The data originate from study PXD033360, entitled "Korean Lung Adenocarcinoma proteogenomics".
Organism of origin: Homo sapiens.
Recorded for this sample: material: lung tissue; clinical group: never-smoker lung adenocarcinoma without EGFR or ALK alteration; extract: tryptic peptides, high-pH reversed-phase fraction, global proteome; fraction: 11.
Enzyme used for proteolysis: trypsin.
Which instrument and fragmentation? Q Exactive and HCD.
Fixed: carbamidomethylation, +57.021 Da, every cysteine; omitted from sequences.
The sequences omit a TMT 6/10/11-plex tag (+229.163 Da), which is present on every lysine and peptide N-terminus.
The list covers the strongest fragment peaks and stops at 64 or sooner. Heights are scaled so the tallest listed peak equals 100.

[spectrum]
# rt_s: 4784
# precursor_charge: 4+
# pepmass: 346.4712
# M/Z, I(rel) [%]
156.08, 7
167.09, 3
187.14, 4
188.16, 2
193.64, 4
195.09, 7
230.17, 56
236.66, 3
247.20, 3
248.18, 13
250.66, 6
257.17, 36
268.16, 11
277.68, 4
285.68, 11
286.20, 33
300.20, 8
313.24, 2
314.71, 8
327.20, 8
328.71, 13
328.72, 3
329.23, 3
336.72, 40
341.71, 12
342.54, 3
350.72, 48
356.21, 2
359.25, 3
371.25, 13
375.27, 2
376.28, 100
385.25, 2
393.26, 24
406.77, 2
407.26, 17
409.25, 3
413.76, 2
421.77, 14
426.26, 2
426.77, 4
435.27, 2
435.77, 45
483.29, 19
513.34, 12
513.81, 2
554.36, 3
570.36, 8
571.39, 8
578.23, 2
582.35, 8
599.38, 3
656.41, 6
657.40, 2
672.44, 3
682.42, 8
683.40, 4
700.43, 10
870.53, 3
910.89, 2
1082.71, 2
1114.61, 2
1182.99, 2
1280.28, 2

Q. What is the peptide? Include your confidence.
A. RGGVTLGHK (0.99)

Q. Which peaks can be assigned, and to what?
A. int GH-28 = 167.09 | b1^2+ = 193.64 | int GH = 195.09 | tag ion = 230.17 | b3^2+ = 250.66 | y2^2+ = 257.17 | y3^2+ = 285.68 | b4^2+ = 300.20 | b5-18^2+ = 341.71 | b5^2+ = 350.72 | y1-17 = 359.25 | y1 = 376.28 | b6^2+ = 407.26 | b2-17 = 426.26 | b7-18^2+ = 426.77 | b7^2+ = 435.77 | b3-17 = 483.29 | y2 = 513.34 | y3 = 570.36 | a4 = 571.39 | b4-17 = 582.35 | b4 = 599.38 | a5 = 672.44 | b5-18 = 682.42 | b5-17 = 683.40 | b5 = 700.43 | b7 = 870.53

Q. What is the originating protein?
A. Sorbitol dehydrogenase (SORD, Q00796), residues 167 to 175.